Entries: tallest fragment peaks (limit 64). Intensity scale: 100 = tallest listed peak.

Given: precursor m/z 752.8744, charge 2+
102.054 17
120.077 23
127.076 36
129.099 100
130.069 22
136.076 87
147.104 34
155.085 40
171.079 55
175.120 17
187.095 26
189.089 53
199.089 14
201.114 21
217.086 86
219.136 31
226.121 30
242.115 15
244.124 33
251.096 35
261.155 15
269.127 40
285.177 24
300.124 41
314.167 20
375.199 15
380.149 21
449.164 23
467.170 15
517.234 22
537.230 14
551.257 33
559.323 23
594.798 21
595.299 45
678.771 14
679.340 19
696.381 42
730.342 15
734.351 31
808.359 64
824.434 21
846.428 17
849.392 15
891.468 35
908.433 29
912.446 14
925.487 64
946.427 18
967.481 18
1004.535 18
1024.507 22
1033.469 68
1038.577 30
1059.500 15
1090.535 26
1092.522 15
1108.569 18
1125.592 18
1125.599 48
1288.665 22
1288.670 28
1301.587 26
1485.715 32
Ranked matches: {"SEYSLTQHLANNK": "secure, 99%"}
Modified residues: none
Chemical formula: C64H101N19O23
Monoisotopic mass: 1503.7318 Da
Precursor mass error: +1.6 ppm
Backbone bonds with an ion: 10 of 12
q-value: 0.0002
Fragment assignments: 261.16 -> y2+, 375.20 -> y3+, 559.32 -> y5+, 696.38 -> y6+, 824.43 -> y7+, 925.49 -> y8+, 1038.58 -> y9+, 1125.60 -> y10+, 1288.67 -> y11+, 380.15 -> b3+, 467.17 -> b4+, 946.43 -> b8+, 1059.50 -> b9+, 679.34 -> y6-NH3+, 1108.57 -> y10-NH3+, 449.16 -> b4-H2O+, 189.09 -> a2+, 102.05 -> E immonium, 136.08 -> Y immonium

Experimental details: Peptides were produced with trypsin as the protease.